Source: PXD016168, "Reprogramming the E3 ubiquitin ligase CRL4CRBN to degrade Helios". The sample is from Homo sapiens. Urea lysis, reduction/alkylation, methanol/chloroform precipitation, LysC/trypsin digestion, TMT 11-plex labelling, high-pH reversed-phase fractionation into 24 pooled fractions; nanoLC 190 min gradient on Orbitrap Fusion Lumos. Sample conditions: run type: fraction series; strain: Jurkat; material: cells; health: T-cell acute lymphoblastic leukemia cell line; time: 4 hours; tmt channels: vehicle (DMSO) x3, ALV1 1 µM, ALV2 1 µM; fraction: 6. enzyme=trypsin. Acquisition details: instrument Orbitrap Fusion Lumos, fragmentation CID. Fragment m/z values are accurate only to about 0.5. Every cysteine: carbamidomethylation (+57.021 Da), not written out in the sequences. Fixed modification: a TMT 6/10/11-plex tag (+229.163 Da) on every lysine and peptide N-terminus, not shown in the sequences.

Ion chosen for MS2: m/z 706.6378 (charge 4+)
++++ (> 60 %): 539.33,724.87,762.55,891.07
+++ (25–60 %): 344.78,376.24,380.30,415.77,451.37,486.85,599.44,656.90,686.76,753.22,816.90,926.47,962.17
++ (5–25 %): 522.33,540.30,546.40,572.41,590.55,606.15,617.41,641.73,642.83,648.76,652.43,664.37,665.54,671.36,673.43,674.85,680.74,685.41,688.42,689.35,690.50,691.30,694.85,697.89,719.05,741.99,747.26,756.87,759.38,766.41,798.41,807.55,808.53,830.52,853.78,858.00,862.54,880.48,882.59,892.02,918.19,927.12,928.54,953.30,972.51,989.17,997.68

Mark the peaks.
376.24 y_1; 539.33 y_2; 652.43 y_3; 766.41 y_5; 880.48 y_6; 673.43 y_10²⁺; 741.99 y_11²⁺; 798.41 y_12²⁺; 891.07 y_14²⁺; 926.47 y_15²⁺; 962.17 y_16²⁺; 997.68 y_17²⁺; 546.40 b_4; 617.41 b_5; 688.42 b_6; 759.38 b_7; 830.52 b_8; 671.36 b_14²⁺; 858.00 b_17²⁺; 572.41 b_17³⁺; 686.76 b_20³⁺; 724.87 b_22³⁺; 762.55 b_23³⁺; 816.90 b_24³⁺; 522.33 y_2-NH3 or b_11²⁺; 972.51 b_10 or b_19²⁺; 540.30 y_2 13C; 689.35 b_6 13C

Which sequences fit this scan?
1. SSAAAAAAAAAGQIHHVTQNGGLYK - firm, 99%

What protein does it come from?
Serine palmitoyltransferase 2 (SPTLC2, O15270), residues 32 to 56.